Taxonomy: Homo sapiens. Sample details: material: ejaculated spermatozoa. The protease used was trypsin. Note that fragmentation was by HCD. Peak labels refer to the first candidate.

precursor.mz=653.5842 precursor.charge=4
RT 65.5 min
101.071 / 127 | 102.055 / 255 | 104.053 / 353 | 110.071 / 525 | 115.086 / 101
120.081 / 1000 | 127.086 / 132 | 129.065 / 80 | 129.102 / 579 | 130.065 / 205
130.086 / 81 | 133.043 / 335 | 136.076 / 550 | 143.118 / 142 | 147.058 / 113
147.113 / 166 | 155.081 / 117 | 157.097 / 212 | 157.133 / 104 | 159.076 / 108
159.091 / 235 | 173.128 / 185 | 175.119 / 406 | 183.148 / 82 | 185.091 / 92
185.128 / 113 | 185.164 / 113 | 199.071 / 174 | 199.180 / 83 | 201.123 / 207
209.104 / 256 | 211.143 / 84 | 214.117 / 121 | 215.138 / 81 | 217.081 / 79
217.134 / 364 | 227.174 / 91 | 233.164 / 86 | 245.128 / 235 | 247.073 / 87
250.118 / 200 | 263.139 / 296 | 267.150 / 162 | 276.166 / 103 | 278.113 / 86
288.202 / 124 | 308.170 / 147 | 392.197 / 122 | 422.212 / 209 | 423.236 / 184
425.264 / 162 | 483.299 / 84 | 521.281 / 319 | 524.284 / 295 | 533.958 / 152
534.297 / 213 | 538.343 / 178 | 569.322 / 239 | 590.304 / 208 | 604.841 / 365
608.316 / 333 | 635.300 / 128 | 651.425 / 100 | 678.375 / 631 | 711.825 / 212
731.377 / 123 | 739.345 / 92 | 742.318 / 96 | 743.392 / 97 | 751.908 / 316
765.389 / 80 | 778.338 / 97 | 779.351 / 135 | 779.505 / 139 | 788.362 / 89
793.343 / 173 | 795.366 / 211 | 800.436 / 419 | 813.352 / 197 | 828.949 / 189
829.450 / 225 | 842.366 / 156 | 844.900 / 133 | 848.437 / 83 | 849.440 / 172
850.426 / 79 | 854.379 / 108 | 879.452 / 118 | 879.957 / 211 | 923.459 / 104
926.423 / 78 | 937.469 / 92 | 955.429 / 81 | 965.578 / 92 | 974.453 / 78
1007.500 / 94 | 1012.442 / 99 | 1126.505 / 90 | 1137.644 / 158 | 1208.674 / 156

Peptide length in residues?
24 residues.

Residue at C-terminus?
R, that is, arginine.

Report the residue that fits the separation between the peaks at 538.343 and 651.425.
Between the peaks lies a gap of 113.082, matching leucine or isoleucine (L/I), for which the residue mass is 113.084.

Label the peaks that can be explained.
ion	m/z
imm(F)	120.08
y12++	678.38
imm(H)	110.07
y14++	800.44
y1+	175.12
y11++	604.84
int(PF-CO)	217.13
imm(M)	104.05
b6+	608.32
b5+	521.28
y13++	751.91
b2+	209.10
y10++	569.32
int(PF)	245.13
y15++ 13C	829.45
y14+++ 13C	534.30
b4+	422.21
b6-H2O+	590.30
y15++	828.95
y4+	538.34
int(DT-H2O)	199.07
y3+	425.26
y10+	1137.64
y11+	1208.67
y14+++	533.96
b3+	308.17
int(GP-CO)	127.09
int(AG-CO)	101.07
y2+	288.20
int(PFF)	392.20
int(VN)	214.12
int(GP)	155.08
int(TG)	159.08
b8+	854.38
y5+	651.43
b10+	1012.44
y13-NH3++	743.39
b7+	739.35
y8+	965.58
int(LL)	227.17
int(MD)	247.07
y8++	483.30
int(LL-CO)	199.18
b9+	955.43
int(AG)	129.07
int(DT)	217.08

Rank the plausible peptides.
AHVNVSMDTGPFFAGDADKLLHIR
Conf.: confident

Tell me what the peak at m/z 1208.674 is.
The peak at m/z 1208.674 is y11+: the last 11 residues (AGDADKLLHIR), charge 1+.